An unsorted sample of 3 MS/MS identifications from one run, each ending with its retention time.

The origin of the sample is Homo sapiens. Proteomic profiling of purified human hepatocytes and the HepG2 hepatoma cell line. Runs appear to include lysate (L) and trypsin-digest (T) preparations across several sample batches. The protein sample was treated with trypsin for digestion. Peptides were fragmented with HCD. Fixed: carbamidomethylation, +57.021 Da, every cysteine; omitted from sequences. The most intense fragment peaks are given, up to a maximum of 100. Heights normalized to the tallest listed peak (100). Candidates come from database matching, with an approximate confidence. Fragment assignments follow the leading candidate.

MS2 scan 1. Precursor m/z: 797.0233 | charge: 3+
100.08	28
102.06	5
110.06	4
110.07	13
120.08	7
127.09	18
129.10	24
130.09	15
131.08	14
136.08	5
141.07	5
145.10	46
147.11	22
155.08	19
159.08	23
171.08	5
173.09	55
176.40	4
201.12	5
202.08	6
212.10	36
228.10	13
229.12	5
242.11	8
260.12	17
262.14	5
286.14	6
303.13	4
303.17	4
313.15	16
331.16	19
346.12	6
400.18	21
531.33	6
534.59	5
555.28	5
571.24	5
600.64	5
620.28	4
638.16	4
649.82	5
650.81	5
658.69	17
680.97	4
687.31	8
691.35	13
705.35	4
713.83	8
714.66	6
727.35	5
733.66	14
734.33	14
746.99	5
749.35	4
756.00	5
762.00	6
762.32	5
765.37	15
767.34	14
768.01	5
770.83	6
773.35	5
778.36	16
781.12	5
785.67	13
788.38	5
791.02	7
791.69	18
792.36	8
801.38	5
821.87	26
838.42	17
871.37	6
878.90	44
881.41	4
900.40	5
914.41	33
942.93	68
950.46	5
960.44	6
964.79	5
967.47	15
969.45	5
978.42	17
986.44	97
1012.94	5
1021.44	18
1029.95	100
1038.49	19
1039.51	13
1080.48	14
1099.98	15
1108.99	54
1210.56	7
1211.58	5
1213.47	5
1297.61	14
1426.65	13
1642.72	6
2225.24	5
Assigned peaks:
imm. E: 102.06
imm. F: 120.08
y1-H2O+: 129.10
y1-NH3+: 130.09
TG-CO internal: 131.08
TG-H2O internal: 141.07
a2+: 145.10
y1+: 147.11
b2-H2O+: 155.08
TG internal: 159.08
b2+: 173.09
ID-CO internal: 201.12
NS internal: 202.08
b3-H2O+: 212.10
ID internal: 229.12
TGT-H2O internal: 242.11
TGT internal: 260.12
y2+: 262.14
SSGA internal: 303.13
a4+: 303.17
b4-H2O+: 313.15
b4+: 331.16
SEE internal: 346.12
b5-H2O+: 400.18
y4+: 531.33
y9++: 555.28
y5+: 691.35
y12++: 713.83
y13++: 778.36
prec-H2O+++: 791.02
y14++: 821.87
y6+: 838.42
y15++: 878.90
y16++: 914.41
y17++: 942.93
y7+: 967.47
y18++: 986.44
y19-NH3++: 1021.44
y19++: 1029.95
y8+: 1038.49
y20++: 1080.48
y21-H2O++: 1099.98
y21++: 1108.99
y11+: 1297.61
y12+: 1426.65
y14+: 1642.72
Possible identities:
#1 ATGTSSGANSEESTAAEFCRIDK | confident
RT: 86.2 min

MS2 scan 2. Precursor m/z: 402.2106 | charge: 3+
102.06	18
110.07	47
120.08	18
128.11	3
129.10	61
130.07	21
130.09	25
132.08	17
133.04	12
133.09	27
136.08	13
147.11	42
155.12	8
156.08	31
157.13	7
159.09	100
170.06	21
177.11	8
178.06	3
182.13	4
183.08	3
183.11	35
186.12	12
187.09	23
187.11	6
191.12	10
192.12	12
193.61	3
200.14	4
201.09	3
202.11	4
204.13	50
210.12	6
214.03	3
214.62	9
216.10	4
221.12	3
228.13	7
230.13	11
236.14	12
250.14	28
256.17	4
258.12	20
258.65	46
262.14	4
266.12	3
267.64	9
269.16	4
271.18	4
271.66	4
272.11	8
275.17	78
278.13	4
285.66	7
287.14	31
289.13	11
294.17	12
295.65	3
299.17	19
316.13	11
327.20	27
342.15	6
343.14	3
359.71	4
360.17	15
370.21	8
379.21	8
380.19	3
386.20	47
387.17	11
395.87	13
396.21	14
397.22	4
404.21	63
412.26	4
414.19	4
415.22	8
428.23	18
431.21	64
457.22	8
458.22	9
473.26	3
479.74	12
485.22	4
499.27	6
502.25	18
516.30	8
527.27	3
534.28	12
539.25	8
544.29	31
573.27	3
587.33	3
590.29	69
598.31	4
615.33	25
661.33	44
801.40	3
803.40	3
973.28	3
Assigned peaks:
imm. E: 102.06
y1-H2O+: 129.10
y1-NH3+: 130.09
a1+: 133.04
y1+: 147.11
imm. W: 159.09
EA-H2O internal: 183.08
y2-H2O+: 186.12
y2-NH3+: 187.11
y4-H2O++: 193.61
KA internal: 200.14
EA internal: 201.09
y2+: 204.13
AW-CO internal: 230.13
AAI internal: 256.17
AW internal: 258.12
KAA internal: 271.18
b2-NH3+: 272.11
y3+: 275.17
y5-NH3++: 287.14
b2+: 289.13
y5++: 295.65
WE internal: 316.13
AAIA internal: 327.20
b3-NH3+: 343.14
b3+: 360.17
y4-H2O+: 386.20
AWE internal: 387.17
prec-H2O+++: 396.21
y4+: 404.21
b4+: 431.21
a5+: 516.30
b5-NH3+: 527.27
b5+: 544.29
y5-NH3+: 573.27
a6+: 587.33
y5+: 590.29
b6+: 615.33
y6+: 661.33
Possible identities:
#1 CKAAIAWEAGK | confident
RT: 61.0 min

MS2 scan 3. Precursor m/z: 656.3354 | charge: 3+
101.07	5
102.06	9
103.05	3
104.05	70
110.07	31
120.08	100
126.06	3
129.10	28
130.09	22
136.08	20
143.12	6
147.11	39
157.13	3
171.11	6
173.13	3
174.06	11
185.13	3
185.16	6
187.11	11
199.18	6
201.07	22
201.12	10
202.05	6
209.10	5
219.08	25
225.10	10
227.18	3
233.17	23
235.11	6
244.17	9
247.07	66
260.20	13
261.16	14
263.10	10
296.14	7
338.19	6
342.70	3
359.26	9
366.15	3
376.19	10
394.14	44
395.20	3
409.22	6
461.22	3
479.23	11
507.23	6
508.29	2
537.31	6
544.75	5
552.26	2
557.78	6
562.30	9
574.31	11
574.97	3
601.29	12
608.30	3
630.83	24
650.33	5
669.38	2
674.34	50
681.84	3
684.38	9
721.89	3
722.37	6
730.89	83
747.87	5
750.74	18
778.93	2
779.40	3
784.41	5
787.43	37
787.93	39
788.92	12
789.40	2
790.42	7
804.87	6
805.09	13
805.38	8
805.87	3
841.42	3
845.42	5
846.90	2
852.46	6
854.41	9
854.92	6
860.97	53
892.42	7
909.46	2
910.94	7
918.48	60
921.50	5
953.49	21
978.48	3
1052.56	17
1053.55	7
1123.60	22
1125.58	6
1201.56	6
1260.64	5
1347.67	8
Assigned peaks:
imm. M: 104.05
imm. H: 110.07
imm. F: 120.08
y1-H2O+: 129.10
y1-NH3+: 130.09
imm. Y: 136.08
AV-CO internal: 143.12
y1+: 147.11
AV internal: 171.11
LS-CO internal: 173.13
IL-CO internal: 199.18
LS internal: 201.12
HA internal: 209.10
a2+: 219.08
SH internal: 225.10
IL internal: 227.18
FI-CO internal: 233.17
DF-CO internal: 235.11
b2+: 247.07
y2+: 260.20
FI internal: 261.16
DF internal: 263.10
SHA internal: 296.14
LSH internal: 338.19
y3+: 359.26
a3+: 366.15
DFI internal: 376.19
b3+: 394.14
LSHA internal: 409.22
a4+: 479.23
b4+: 507.23
y9++: 562.30
y14+++: 574.31
y10++: 630.83
prec-H2O+++: 650.33
y11++: 674.34
y12-H2O++: 721.89
y12-NH3++: 722.37
y12++: 730.89
y13-NH3++: 778.93
y13++: 787.43
y13++ isotope: 787.93
y6+: 790.42
b13++: 804.87
b13++ isotope: 805.38
y14-NH3++: 852.46
b14++: 854.41
y14++: 860.97
y15-H2O++: 909.46
b15++: 910.94
y15++: 918.48
y7+: 953.49
y8+: 1052.56
y9+: 1123.60
y10+: 1260.64
y11+: 1347.67
Possible identities:
#1 MDFILSHAVYCRDVLK | confident
RT: 143.9 min